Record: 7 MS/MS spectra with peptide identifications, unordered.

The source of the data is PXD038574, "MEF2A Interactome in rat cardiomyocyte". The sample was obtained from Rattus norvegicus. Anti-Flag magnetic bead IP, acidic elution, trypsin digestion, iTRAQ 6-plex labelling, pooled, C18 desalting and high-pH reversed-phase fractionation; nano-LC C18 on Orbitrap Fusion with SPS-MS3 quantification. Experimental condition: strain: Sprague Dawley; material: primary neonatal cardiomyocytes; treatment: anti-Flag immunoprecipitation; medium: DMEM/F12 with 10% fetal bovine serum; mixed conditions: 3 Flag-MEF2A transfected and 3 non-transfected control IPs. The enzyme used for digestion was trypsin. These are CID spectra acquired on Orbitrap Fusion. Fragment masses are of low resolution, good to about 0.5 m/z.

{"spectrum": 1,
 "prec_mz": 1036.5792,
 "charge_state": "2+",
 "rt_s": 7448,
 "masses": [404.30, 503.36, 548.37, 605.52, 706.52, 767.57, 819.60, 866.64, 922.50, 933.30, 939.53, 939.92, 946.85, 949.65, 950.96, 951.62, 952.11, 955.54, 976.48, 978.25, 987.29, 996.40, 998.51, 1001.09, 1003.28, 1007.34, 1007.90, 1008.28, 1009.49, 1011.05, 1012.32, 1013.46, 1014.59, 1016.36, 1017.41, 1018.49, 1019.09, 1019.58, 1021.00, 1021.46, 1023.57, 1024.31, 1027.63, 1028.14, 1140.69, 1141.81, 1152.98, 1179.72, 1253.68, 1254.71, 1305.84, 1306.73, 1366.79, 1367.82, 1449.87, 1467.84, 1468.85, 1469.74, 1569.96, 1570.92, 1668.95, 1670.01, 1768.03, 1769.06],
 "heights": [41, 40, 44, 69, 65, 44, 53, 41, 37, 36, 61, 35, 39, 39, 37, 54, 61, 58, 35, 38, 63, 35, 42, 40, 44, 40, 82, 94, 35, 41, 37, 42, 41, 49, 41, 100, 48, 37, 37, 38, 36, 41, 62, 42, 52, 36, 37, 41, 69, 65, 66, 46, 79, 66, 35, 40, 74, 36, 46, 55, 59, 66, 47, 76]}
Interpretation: [iTRAQ8plex]-VVTYGMANLLTGPK[iTRAQ8plex]
Match confidence: 99%
Competing matches: n/a
Protein's organism: Rattus norvegicus | Stretches of unproven order: G5-M6, A7-N8, P13-K14
Ions assigned:
| m/z | ion |
|---|---|
| 404.30 | b1 |
| 503.36 | b2 |
| 548.37 | y2 |
| 605.52 | y3 |
| 706.52 | y4 |
| 767.57 | b4 |
| 819.60 | y5 |
| 955.54 | b6 |
| 1027.63 | parent-H2O 2+ |
| 1140.69 | b8 |
| 1141.81 | b8 13C |
| 1253.68 | b9 |
| 1254.71 | b9 13C |
| 1305.84 | y10 |
| 1306.73 | y10 13C |
| 1366.79 | b10 |
| 1367.82 | b10 13C |
| 1449.87 | b11-H2O |
| 1467.84 | b11 |
| 1468.85 | y11 |
| 1469.74 | y11 13C |
| 1569.96 | y12 |
| 1570.92 | y12 13C |
| 1668.95 | y13 |
| 1670.01 | y13 13C |

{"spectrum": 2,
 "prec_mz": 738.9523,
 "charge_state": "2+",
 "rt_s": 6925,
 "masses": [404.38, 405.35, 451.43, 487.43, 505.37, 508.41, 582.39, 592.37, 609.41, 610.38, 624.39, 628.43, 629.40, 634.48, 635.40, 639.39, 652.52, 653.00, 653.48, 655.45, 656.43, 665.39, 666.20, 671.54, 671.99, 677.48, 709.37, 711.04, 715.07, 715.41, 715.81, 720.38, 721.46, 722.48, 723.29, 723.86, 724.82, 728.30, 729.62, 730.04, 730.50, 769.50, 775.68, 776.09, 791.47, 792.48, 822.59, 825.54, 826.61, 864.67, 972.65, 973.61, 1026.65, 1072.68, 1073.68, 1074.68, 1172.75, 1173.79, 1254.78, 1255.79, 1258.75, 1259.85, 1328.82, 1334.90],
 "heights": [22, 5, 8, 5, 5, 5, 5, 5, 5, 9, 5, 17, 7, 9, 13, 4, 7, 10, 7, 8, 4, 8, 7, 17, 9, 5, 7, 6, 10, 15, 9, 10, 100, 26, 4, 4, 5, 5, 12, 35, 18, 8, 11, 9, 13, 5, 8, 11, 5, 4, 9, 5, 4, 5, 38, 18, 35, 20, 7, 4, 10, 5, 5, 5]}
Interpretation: [iTRAQ8plex]-VTFGLFGK[iTRAQ8plex]
Match confidence: 98%
Competing matches: n/a
Protein's organism: Rattus norvegicus | Stretches of unproven order: none
Ions assigned:
| m/z | ion |
|---|---|
| 404.38 | b1 |
| 405.35 | b1 13C |
| 451.43 | y1 |
| 487.43 | b2-H2O |
| 505.37 | b2 |
| 508.41 | y2 |
| 624.39 | a3 |
| 634.48 | b3-H2O |
| 652.52 | b3 |
| 655.45 | y3 |
| 656.43 | y3 13C |
| 709.37 | b4 |
| 730.04 | parent-H2O 2+ |
| 822.59 | b5 |
| 825.54 | y5 |
| 826.61 | y5 13C |
| 972.65 | y6 |
| 973.61 | y6 13C |
| 1026.65 | b7 |
| 1073.68 | y7 |
| 1074.68 | y7 13C |

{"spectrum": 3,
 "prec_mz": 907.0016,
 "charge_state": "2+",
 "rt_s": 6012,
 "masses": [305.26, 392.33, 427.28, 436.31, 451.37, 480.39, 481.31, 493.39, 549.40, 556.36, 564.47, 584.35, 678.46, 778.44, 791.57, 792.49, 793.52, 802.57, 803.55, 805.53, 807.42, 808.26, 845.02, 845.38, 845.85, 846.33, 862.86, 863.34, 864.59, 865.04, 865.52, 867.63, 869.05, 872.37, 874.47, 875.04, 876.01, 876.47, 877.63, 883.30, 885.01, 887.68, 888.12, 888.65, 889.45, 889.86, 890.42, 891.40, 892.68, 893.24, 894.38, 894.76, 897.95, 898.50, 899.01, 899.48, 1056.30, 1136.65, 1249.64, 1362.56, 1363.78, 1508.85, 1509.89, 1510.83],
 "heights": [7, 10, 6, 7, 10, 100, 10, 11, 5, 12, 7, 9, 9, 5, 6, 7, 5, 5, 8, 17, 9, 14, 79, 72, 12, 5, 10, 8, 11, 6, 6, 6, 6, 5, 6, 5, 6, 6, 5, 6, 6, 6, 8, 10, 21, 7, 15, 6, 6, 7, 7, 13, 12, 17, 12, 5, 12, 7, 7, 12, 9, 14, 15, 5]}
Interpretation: [iTRAQ8plex]-MLEENTNILK[iTRAQ8plex]
Match confidence: 90%
Competing matches: n/a
Protein's organism: Rattus norvegicus | Stretches of unproven order: none
Ions assigned:
| m/z | ion |
|---|---|
| 436.31 | b1 |
| 451.37 | y1 |
| 549.40 | b2 |
| 564.47 | y2 |
| 678.46 | b3 |
| 791.57 | y4 |
| 807.42 | b4 |
| 874.47 | y5-H2O |
| 892.68 | y5 |
| 897.95 | parent-H2O 2+ |
| 1136.65 | b7 |
| 1249.64 | b8 |
| 1362.56 | b9 |

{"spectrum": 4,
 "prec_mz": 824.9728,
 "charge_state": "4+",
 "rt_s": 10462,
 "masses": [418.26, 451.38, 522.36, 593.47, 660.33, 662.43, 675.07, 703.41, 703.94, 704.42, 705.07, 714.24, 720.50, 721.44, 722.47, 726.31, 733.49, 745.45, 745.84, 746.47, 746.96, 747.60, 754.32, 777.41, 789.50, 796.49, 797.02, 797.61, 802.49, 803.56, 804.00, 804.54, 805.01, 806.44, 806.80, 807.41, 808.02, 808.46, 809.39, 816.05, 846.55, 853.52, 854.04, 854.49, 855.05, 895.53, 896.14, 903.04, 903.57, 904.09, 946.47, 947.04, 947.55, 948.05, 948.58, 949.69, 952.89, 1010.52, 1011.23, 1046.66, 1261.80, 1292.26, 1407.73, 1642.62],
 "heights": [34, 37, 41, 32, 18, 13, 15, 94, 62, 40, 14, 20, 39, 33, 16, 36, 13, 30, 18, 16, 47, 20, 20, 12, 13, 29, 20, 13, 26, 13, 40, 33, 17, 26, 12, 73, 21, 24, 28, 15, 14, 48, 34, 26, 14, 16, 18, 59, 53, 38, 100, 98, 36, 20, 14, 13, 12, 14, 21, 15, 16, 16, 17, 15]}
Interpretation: [iTRAQ8plex]-LPAFSPPATYSAVVVSGAAATVSAALAAK[iTRAQ8plex]
Match confidence: 90%
Competing matches: n/a
Protein's organism: Rattus norvegicus | Stretches of unproven order: P2-F4, S5-A12, A19-A24, A25-L26
Ions assigned:
| m/z | ion |
|---|---|
| 418.26 | b1 |
| 451.38 | y1 |
| 522.36 | y2 |
| 593.47 | y3 |
| 675.07 | y12 2+ |
| 703.41 | y13 2+ |
| 733.49 | b4 |
| 746.96 | y14 2+ |
| 777.41 | y5 |
| 796.49 | y15 2+ |
| 802.49 | b5-H2O |
| 803.56 | b5-H2O 13C |
| 853.52 | b14 2+ |
| 895.53 | y17 2+ |
| 903.04 | b15 2+ |
| 946.47 | b16 2+ |
| 1010.52 | b18 2+ |

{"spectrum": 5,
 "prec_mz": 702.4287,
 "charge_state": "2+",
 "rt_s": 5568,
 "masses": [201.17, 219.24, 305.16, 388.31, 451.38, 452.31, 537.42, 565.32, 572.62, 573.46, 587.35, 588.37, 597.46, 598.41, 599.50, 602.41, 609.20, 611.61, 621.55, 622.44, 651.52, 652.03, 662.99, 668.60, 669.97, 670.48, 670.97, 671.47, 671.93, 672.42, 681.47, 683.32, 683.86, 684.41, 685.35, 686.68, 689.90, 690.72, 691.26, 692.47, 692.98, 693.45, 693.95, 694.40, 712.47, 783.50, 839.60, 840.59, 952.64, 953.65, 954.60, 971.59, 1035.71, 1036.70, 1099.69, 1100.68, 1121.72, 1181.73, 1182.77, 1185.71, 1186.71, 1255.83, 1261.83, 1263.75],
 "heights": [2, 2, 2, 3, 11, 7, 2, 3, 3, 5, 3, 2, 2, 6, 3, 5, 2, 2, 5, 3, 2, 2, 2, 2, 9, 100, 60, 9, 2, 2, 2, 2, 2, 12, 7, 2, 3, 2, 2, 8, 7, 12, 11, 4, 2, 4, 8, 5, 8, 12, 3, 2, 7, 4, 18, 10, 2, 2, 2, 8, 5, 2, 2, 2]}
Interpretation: [iTRAQ8plex]-M[Oxidation]IFAGIK[iTRAQ8plex]
Match confidence: 99%
Competing matches: n/a
Stretches of unproven order: G5-I6
Ions assigned:
| m/z | ion |
|---|---|
| 451.38 | y1 |
| 452.31 | b1 |
| 537.42 | a2 |
| 565.32 | b2 |
| 621.55 | y3 |
| 622.44 | y3 13C |
| 684.41 | a3 |
| 692.47 | y4 |
| 693.45 | parent-H2O 2+ |
| 712.47 | b3 |
| 783.50 | b4 |
| 839.60 | y5 |
| 952.64 | y6 |
| 953.65 | b6 |
| 954.60 | b6 13C |

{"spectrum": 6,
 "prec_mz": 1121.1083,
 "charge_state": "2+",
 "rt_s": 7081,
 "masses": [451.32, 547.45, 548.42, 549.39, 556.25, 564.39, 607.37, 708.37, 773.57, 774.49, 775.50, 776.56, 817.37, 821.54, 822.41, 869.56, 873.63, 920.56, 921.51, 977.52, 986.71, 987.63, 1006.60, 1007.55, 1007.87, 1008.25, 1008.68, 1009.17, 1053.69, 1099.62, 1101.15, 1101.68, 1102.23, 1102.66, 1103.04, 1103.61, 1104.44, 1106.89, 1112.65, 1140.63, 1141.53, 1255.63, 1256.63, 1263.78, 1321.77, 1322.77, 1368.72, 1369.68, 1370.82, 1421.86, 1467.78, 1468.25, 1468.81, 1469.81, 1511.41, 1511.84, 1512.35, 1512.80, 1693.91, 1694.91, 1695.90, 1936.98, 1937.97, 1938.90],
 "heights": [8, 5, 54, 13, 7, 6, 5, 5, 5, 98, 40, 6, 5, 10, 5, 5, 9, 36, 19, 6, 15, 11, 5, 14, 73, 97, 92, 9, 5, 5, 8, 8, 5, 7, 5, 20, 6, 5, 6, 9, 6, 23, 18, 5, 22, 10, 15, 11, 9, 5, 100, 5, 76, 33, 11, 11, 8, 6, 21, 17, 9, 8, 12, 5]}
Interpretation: [iTRAQ8plex]-GMNTLVGYDLVPEPK[iTRAQ8plex]
Match confidence: 99%
Competing matches: n/a
Protein's organism: Rattus norvegicus | Stretches of unproven order: G1-N3, P12-E13
Ions assigned:
| m/z | ion |
|---|---|
| 451.32 | y1 |
| 548.42 | y2 |
| 549.39 | y2 13C |
| 607.37 | b3 |
| 708.37 | b4 |
| 774.49 | y4 |
| 775.50 | y4 13C |
| 821.54 | b5 |
| 822.41 | b5 13C |
| 873.63 | y5 |
| 920.56 | b6 |
| 921.51 | b6 13C |
| 977.52 | b7 |
| 986.71 | y6 |
| 987.63 | y6 13C |
| 1101.68 | y7 |
| 1140.63 | b8 |
| 1141.53 | b8 13C |
| 1255.63 | b9 |
| 1256.63 | b9 13C |
| 1321.77 | y9 |
| 1322.77 | y9 13C |
| 1368.72 | b10 |
| 1369.68 | b10 13C |
| 1467.78 | b11 |
| 1693.91 | b13 |
| 1694.91 | b13 13C |

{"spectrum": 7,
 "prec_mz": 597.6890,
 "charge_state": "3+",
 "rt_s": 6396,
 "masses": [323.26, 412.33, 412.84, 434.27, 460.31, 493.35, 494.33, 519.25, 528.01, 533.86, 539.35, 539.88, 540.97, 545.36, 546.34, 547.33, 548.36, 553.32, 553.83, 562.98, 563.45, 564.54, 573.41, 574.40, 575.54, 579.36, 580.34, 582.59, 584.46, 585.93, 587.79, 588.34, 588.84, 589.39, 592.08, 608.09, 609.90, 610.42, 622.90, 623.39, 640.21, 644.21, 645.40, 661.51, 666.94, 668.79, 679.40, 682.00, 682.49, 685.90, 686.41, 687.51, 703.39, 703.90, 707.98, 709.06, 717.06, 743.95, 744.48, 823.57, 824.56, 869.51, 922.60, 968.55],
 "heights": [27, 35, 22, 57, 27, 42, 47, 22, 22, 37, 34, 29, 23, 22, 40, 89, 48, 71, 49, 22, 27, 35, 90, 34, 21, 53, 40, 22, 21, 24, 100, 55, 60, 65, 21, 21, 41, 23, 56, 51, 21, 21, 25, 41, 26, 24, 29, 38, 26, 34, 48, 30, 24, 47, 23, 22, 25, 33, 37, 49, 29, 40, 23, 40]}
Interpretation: [iTRAQ8plex]-ELPPQVHLLTLAR
Match confidence: 99%
Competing matches: n/a
Protein's organism: Rattus norvegicus | Stretches of unproven order: P3-Q5, L11-R13
Ions assigned:
| m/z | ion |
|---|---|
| 412.33 | y7 2+ |
| 434.27 | b1 |
| 460.31 | y4 |
| 547.33 | b2 |
| 553.32 | b7 2+ |
| 573.41 | y5 |
| 609.90 | b8 2+ |
| 622.90 | y11 2+ |
| 679.40 | y12 2+ |
| 686.41 | y6 |
| 707.98 | b10-H2O 2+ |
| 717.06 | b10 2+ |
| 823.57 | y7 |
| 824.56 | y7 13C |
| 869.51 | b5 |
| 922.60 | y8 |
| 968.55 | b6 |